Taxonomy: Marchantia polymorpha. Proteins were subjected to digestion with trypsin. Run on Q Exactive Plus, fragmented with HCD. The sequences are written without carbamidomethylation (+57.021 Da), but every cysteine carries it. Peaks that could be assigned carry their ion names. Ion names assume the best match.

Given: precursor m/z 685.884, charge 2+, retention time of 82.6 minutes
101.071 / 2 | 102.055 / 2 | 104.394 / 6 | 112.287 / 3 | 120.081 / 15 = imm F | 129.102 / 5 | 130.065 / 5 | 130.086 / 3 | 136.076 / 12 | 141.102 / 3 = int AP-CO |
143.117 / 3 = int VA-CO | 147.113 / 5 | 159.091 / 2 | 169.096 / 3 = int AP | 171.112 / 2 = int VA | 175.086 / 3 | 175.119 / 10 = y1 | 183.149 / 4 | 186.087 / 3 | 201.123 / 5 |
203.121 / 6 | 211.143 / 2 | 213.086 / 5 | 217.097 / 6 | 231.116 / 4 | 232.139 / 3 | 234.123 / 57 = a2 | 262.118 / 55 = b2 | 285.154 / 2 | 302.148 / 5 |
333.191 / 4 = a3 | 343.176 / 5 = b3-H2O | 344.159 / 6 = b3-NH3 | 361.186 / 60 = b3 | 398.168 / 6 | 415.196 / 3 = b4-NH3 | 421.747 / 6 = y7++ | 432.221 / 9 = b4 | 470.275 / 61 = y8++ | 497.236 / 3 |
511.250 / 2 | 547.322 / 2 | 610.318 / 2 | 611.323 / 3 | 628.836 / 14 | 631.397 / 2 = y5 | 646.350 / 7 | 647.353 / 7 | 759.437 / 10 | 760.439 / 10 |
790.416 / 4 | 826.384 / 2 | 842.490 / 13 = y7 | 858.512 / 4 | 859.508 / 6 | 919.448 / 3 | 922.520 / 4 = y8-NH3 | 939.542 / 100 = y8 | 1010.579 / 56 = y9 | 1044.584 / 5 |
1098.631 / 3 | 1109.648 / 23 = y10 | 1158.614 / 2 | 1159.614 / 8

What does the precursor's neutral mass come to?
Subtract 1.00728 from the m/z and multiply the result by 2: 1369.753 Da.

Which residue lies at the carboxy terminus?
R = arginine.

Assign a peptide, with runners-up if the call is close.
1) NFVAPPNMIVIR: 99%